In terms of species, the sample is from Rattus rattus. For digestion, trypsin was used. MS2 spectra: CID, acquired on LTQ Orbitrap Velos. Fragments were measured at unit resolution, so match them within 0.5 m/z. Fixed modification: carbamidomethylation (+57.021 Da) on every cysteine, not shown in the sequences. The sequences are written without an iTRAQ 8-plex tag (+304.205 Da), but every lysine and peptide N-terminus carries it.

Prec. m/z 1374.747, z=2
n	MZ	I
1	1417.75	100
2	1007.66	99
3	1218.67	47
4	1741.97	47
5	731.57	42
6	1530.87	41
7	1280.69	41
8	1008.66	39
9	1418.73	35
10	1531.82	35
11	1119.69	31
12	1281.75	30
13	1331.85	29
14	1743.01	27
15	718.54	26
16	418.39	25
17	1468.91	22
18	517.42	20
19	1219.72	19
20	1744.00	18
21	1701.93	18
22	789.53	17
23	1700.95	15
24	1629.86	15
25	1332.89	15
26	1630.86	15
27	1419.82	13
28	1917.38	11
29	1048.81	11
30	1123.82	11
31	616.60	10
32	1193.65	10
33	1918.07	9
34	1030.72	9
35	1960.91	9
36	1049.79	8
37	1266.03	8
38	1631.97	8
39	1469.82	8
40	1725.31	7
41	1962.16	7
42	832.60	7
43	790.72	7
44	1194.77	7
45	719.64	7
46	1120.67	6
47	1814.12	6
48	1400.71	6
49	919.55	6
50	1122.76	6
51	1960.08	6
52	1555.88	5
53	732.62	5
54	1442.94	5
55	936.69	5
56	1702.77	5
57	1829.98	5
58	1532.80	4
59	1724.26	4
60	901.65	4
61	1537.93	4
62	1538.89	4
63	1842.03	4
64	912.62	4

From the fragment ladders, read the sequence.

Taking the precursor at m/z 1374.747 with its charge of 2+, we get a neutral mass of 2747.479 Da.

y ions in order from the C-terminus, measured from water plus a proton (19.018):
y ion 718.54: +699.52 = unidentified residues
y ion 789.53: +70.99 = A
y ion 936.69: +147.16 = F
y ion 1007.66: +70.97 = A
y ion 1122.76: +115.10 = D
y ion 1193.65: +70.89 = A
y ion 1280.69: +87.04 = S
y ion 1417.75: +137.06 = H
y ion 1530.87: +113.12 = L/I
y ion 1629.86: +98.99 = V
y ion 1700.95: +71.09 = A
y ion 1829.98: +129.03 = E
From the last y ion up to MH+: 918.51 = unidentified residues

In the b series, reading runs from the N-terminus and begins at a proton (1.007):
b1 418.39: +417.38 = L/I with the terminal +304.21
b2 517.42: +99.03 = V
b3 616.60: +99.18 = V
b4 731.57: +114.97 = D
b5 832.60: +101.03 = T
b7 1048.81: +216.21 = tentatively D + T, or E + S, order unknown
b8 1119.69: +70.88 = A
b9 1218.67: +98.98 = V
b10 1331.85: +113.18 = L/I
b11 1468.91: +137.06 = H
b12 1555.88: +86.97 = S
b ion 1741.97: +186.09 = tentatively W, or A + D, or E + G, or S + V, order unknown
b ion 1960.08: +218.11 = tentatively A + F, or A + M(+15.99), or M + S, order unknown

The complement of y 1829.98 lies 86.91 from b 832.60: S

From these steps alone: LVVDTSEAVLHSADAFA(699.52 Da). Leu and Ile weigh the same, so both are written L.

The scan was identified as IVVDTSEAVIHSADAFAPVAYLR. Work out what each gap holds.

PVAYLR accounts for the 699.52 gap (calc. 699.407).
The whole peptide comes to 2747.480 Da, against 2747.479 measured.

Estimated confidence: almost certain, 99%
Fragment assignments:
mz,ion
418.39,b1
517.42,b2
616.60,b3
718.54,y6
719.64,y6 isotope
731.57,b4
732.62,b4 isotope
789.53,y7
790.72,y7 isotope
832.60,b5
901.65,b6-H2O
936.69,y8
1007.66,y9
1008.66,y9 isotope
1030.72,b7-H2O
1048.81,b7
1049.79,b7 isotope
1119.69,b8
1120.67,b8 isotope
1122.76,y10
1193.65,y11
1194.77,y11 isotope
1218.67,b9
1219.72,b9 isotope
1280.69,y12
1281.75,y12 isotope
1331.85,b10
1332.89,b10 isotope
1400.71,y13-NH3
1417.75,y13
1418.73,y13 isotope
1468.91,b11
1469.82,b11 isotope
1530.87,y14
1531.82,y14 isotope
1537.93,b12-H2O
1538.89,b12-H2O isotope
1555.88,b12
1629.86,y15
1630.86,y15 isotope
1700.95,y16
1701.93,y16 isotope
1741.97,b14
1743.01,b14 isotope
1829.98,y17
1960.08,b16